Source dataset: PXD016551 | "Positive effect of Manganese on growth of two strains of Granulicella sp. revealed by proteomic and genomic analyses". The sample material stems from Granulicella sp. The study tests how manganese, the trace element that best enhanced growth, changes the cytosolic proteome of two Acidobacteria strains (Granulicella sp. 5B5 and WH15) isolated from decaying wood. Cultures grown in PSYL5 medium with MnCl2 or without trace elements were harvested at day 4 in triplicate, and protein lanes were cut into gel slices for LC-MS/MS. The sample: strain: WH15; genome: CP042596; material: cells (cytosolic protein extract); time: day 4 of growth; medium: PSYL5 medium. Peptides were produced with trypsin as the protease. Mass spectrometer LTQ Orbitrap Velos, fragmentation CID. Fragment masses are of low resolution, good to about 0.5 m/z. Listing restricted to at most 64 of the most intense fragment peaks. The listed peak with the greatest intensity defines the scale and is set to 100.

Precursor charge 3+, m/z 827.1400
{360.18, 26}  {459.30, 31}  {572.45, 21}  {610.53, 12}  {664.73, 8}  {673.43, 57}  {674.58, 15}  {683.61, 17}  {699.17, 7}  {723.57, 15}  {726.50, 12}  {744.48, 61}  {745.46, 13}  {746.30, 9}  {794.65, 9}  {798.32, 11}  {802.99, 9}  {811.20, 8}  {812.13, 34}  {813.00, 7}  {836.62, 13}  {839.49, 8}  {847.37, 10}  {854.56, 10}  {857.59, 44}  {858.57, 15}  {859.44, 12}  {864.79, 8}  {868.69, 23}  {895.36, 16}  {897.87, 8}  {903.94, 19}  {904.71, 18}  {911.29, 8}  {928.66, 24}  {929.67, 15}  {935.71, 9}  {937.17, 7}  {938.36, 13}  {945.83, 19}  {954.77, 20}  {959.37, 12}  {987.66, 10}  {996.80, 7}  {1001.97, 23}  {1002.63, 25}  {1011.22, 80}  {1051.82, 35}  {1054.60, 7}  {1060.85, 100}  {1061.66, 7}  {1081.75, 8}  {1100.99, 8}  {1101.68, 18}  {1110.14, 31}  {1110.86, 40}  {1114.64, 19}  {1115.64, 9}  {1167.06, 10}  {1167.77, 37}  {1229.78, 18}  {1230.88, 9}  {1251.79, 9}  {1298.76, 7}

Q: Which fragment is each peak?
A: y3 +VNK at 360.18, y4 +V at 459.30, y5 +L at 572.45, y6 +T at 673.43, y7 +A at 744.48, y8 +L at 857.59, y9 +A at 928.66, y11 +GE at 1114.64, y12 +D at 1229.78, y13++ +V at 664.73, y18++ at 935.71, b6 at 610.53, b7 +I at 723.57, b8 +I at 836.62, b13++ at 683.61, b16++ +GEA at 812.13, b17++ +L at 868.69, b18++ +A at 903.94, b19++ +T at 954.77, b20++ +L at 1011.22, b21++ +V at 1060.85, b22++ +V at 1110.14, b23++ +N at 1167.06, y7-H2O at 726.50, y8-H2O at 839.49, b16-H2O++ at 802.99, b21-H2O++ at 1051.82, y6 M+1 at 674.58, y7 M+1 at 745.46, y8 M+1 at 858.57, y9 M+1 at 929.67, y11 M+1 at 1115.64, y12 M+1 at 1230.88

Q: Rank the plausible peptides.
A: TAKPLVIIAEDVDGEALATLVVNK (secure)